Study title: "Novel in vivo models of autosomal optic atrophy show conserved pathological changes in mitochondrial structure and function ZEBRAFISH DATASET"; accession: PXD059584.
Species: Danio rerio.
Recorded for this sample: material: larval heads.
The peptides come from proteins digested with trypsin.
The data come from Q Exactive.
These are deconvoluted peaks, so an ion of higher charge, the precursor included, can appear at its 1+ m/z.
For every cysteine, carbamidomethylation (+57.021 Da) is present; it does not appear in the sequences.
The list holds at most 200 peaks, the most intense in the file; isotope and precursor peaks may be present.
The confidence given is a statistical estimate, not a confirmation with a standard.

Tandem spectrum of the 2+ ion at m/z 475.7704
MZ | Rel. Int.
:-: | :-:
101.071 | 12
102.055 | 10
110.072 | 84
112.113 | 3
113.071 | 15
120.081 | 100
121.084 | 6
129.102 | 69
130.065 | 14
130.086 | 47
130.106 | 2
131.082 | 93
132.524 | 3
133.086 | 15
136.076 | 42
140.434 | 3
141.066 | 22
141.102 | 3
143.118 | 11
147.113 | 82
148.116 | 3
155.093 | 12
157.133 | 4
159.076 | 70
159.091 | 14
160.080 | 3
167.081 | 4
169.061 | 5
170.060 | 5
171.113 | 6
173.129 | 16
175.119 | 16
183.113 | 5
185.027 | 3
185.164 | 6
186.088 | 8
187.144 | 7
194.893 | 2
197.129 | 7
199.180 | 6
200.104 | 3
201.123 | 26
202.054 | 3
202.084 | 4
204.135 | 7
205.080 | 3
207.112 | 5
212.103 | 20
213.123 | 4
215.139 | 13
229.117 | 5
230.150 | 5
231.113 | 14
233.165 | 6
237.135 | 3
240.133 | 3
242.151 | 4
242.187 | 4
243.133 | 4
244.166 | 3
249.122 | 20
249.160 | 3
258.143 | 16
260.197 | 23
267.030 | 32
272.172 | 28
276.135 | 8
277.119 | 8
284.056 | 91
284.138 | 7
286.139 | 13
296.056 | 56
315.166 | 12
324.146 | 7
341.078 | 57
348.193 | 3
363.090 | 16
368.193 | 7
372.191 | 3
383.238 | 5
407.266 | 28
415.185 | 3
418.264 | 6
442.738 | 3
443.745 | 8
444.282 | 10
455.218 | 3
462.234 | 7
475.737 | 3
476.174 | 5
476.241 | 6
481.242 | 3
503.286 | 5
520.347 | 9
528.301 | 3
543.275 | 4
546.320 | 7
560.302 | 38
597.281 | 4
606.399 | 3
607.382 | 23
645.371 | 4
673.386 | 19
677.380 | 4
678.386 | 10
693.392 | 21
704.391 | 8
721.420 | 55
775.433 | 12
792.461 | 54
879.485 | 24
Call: ASANSLFLK - confident, 99%
Elemental formula: C43H71N11O13
Monoisotopic mass: 949.5233 Da
Mass error: +3.1 ppm
Share of listed intensity explained: 44%
Cleavages seen: 8 of 8
Taxon: Danio rerio
Annotation: 147.113 is y1 +K, 260.197 is y2 +L, 407.266 is y3 +F, 520.347 is y4 +L, 607.382 is y5 +S, 721.420 is y6 +N, 792.461 is y7 +A, 879.485 is y8 +S, 159.076 is b2 +AS, 129.102 is y1-18, 130.086 is y1-17, 242.187 is y2-18, 704.391 is y6-17, 775.433 is y7-17, 141.066 is b2-18, 212.103 is b3-18, 131.082 is a2, 315.166 is int NSL, 348.193 is int SLF, 462.234 is int NSLF, 120.081 is immonium F, 121.084 is immonium F 13C, 130.106 is y1-18 13C, 148.116 is y1 13C, 160.080 is b2 13C